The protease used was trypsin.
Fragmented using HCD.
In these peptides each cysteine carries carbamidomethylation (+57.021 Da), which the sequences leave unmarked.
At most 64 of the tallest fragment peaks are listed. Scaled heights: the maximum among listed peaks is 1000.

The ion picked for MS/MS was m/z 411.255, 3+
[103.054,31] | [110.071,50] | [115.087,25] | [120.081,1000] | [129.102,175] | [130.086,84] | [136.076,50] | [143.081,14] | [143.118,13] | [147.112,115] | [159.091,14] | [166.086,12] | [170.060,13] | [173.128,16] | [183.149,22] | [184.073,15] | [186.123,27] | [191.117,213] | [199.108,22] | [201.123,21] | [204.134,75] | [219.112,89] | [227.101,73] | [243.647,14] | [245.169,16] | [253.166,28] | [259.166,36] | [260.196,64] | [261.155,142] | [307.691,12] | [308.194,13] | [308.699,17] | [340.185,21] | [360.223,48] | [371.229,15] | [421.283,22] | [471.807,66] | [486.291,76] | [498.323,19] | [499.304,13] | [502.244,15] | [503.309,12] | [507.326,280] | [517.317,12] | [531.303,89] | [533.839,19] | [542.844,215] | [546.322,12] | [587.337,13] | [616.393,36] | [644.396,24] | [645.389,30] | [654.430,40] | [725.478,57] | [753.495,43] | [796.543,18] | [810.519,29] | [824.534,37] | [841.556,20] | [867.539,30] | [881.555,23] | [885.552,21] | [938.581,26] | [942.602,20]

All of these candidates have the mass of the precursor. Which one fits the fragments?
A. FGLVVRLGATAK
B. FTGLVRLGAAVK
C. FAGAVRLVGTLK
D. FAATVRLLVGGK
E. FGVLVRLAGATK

D. Totals of matched b and y ions: 2 for A, 2 for B, 6 for C, 11 for D and 2 for E.

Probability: 99%
Assignments: 147.112 -> y1+ +K, 204.134 -> y2+ +G, 261.155 -> y3+ +G, 360.223 -> y4+ +V, 841.556 -> y8+, 421.283 -> y8++, 942.602 -> y9+ +T, 471.807 -> y9++, 507.326 -> y10++ +A, 542.844 -> y11++ +A, 219.112 -> b2+ +FA, 129.102 -> y1-H2O+, 130.086 -> y1-NH3+, 186.123 -> y2-H2O+, 824.534 -> y8-NH3+, 498.323 -> y10-H2O++, 533.839 -> y11-H2O++, 191.117 -> a2+, 115.087 -> internal-AA-CO, 143.081 -> internal-AA, 173.128 -> internal-TV-CO, 201.123 -> internal-TV, 120.081 -> imm F